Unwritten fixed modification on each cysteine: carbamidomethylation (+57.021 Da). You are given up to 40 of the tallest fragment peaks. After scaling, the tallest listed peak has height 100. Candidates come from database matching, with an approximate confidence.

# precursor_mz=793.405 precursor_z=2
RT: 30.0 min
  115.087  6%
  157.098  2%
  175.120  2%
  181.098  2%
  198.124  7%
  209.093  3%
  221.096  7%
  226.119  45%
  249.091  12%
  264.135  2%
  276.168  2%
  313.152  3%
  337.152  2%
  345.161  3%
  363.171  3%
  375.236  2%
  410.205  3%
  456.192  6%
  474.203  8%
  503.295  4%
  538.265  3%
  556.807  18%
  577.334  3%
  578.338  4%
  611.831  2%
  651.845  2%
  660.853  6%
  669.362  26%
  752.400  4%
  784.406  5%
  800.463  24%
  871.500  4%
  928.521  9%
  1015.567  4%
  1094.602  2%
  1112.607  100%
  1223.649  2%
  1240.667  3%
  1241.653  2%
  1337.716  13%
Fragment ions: y1 +R at 175.12 | y2 +T at 276.17 | y3 +V at 375.24 | y4 +Q at 503.30 | y7 +PTV at 800.46 | y8 +A at 871.50 | y9 +G at 928.52 | y11 +PS at 1112.61 | y11++ at 556.81 | y12 +Q at 1240.67 | y13 +P at 1337.72 | y13++ at 669.36 | b2 +M[Oxidation]T at 249.09 | b4 +PQ at 474.20 | y11-H2O at 1094.60 | y12-NH3 at 1223.65 | y12-H2O++ at 611.83 | y13-NH3++ at 660.85 | b4-CH4SO at 410.21 | b4-H2O at 456.19 | a2 at 221.10 | p-H2O++ at 784.41 | internal-PQ-CO at 198.12 | internal-PQ at 226.12 | internal-QPS at 313.15 | internal-PQPSGA at 538.27
Peptide matches:
- M[Oxidation]TPQPSGAPTVQVTR | very high
Mods: oxidation on M1
Monoisotopic mass: 1584.7930 Da
Explained intensity: 88%
Bond coverage: 10 of 14
Source protein: Neurogenin-3 (NEUROG3, Q9Y4Z2)
Taxon: Homo sapiens

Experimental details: The material is from Homo sapiens. The digestion used trypsin. Acquired with HCD fragmentation.